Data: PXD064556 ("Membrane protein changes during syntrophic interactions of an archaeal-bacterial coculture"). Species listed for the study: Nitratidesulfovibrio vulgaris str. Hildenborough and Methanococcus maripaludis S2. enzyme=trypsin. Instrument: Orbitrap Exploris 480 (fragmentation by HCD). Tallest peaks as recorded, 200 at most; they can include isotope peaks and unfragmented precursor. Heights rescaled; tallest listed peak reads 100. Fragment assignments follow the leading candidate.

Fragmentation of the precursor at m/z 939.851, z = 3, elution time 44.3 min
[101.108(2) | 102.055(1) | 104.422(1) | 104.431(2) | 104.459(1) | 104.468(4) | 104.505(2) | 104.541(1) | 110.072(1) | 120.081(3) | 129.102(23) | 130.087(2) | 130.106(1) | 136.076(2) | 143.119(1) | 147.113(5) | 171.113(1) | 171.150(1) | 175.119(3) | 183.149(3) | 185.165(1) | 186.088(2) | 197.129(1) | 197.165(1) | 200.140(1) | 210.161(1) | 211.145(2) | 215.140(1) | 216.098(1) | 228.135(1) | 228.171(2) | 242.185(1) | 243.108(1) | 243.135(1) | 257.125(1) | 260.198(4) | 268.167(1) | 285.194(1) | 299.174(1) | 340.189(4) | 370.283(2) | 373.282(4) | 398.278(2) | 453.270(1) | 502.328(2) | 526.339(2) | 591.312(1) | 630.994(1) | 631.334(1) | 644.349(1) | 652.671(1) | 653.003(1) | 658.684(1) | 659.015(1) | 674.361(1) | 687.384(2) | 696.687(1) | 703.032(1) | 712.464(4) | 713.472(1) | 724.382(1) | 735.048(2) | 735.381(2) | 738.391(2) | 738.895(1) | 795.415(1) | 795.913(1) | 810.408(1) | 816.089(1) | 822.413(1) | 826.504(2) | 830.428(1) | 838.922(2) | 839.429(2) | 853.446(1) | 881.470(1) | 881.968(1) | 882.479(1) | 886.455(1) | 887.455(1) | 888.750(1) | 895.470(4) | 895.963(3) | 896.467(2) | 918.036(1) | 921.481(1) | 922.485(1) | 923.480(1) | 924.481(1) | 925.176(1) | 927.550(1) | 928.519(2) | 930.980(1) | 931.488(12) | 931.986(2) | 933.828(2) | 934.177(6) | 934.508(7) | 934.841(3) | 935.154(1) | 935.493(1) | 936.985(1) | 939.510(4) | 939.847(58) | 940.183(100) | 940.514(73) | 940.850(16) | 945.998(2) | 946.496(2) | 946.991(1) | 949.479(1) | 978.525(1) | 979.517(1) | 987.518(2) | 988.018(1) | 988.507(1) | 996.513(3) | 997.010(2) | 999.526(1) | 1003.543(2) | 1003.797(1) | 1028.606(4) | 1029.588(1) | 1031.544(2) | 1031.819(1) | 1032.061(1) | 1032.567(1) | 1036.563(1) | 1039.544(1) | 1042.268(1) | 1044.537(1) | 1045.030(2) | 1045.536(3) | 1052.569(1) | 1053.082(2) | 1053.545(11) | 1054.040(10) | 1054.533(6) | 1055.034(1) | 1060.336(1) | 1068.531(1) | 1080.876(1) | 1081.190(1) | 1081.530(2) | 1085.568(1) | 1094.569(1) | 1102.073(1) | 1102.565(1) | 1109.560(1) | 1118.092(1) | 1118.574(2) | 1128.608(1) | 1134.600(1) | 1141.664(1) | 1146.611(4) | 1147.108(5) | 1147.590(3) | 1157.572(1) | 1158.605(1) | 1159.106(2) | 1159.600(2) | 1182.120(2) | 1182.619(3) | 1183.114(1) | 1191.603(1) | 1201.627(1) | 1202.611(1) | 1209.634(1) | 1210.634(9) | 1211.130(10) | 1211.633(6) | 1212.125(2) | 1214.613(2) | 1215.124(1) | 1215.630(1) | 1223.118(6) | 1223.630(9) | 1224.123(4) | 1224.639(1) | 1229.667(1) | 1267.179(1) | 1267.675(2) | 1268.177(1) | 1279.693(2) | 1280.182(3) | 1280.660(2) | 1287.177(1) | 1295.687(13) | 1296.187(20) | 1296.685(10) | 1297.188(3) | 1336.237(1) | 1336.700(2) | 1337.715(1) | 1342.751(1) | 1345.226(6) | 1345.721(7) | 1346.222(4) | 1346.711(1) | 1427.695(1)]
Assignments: 147.113 = y1 +K, 260.198 = y2 +L, 373.282 = y3 +I, 502.328 = y4 +E, 712.464 = y6 +PL, 826.504 = y7 +N, 927.550 = y8 +T, 1028.606 = y9 +T, 1342.751 = y12 +NSL, 1052.569 = y18++, 1118.092 = y19++ +M, 1146.611 = y20++ +G, 1182.120 = y21++ +A, 1210.634 = y22++ +G, 1267.179 = y23++ +L, 1295.687 = y24++ +G, 1345.226 = y25++ +V, 228.171 = b2 +KV, 285.194 = b3 +G, 398.278 = b4 +L, 526.339 = b6 +GA, 738.391 = b14++, 795.415 = b15++ +N, 838.922 = b16++ +S, 895.470 = b17++ +L, 945.998 = b18++ +T, 996.513 = b19++ +T, 1053.545 = b20++ +N, 1102.073 = b21++ +P, 1158.605 = b22++ +L, 1223.118 = b23++ +E, 1279.693 = b24++ +I, 1336.237 = b25++ +L, 129.102 = y1-H2O, 130.087 = y1-NH3, 242.185 = y2-H2O, 1109.560 = y19-NH3++, 1201.627 = y22-H2O++, 1287.177 = y24-NH3++, 1336.700 = y25-NH3++, 210.161 = b2-H2O, 211.145 = b2-NH3, 268.167 = b3-NH3, 931.488 = b10-NH3, 830.428 = b16-NH3++, 886.455 = b17-H2O++, 936.985 = b18-H2O++, 987.518 = b19-H2O++, 1044.537 = b20-H2O++, 1214.613 = b23-NH3++, 101.108 = a1, 370.283 = a4, 933.828 = p-H2O+++, 934.177 = p-NH3+++, 939.847 = p+++, 143.119 = internal GL-CO, 171.113 = internal GL, 186.088 = internal GAG, 197.129 = internal LT-H2O, 215.140 = internal LT, 216.098 = internal TN, 228.135 = internal GLG, 243.135 = internal EL, 299.174 = internal GLGA, 340.189 = internal PLE, 453.270 = internal PLEI, 102.055 = E immonium, 120.081 = F immonium, 130.106 = y1-H2O M+1, 713.472 = y6 M+1, 738.895 = b14++ M+1, 795.913 = b15++ M+1, 839.429 = b16++ M+1, 934.508 = p-NH3+++ M+1, 934.841 = p-NH3+++ M+2, 940.183 = p+++ M+1, 940.514 = p+++ M+2, 940.850 = p+++ M+3, 946.496 = b18++ M+1, 946.991 = b18++ M+2, 988.018 = b19-H2O++ M+1, 997.010 = b19++ M+1, 1045.030 = b20-H2O++ M+1, 1045.536 = b20-H2O++ M+2, 1054.040 = b20++ M+1, 1054.533 = b20++ M+2, 1055.034 = b20++ M+3, 1147.108 = y20++ M+1, 1159.106 = b22++ M+1, 1159.600 = b22++ M+2, 1182.619 = y21++ M+1, 1183.114 = y21++ M+2, 1211.130 = y22++ M+1, 1211.633 = y22++ M+2, 1212.125 = y22++ M+3, 1215.124 = b23-NH3++ M+1, 1215.630 = b23-NH3++ M+2, 1223.630 = b23++ M+1, 1224.123 = b23++ M+2, 1267.675 = y23++ M+1, 1268.177 = y23++ M+2, 1296.187 = y24++ M+1, 1296.685 = y24++ M+2, 1297.188 = y24++ M+3, 1345.721 = y25++ M+1, 1346.222 = y25++ M+2
Candidate peptides:
#1 KVGLGAGMSFRELENSLTTNPLEILK, 0.99
Modified residues: none
Intensity explained: 83%
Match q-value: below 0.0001
Protein's organism: Methanococcus maripaludis
Residues whose order the peaks leave open: S9-E14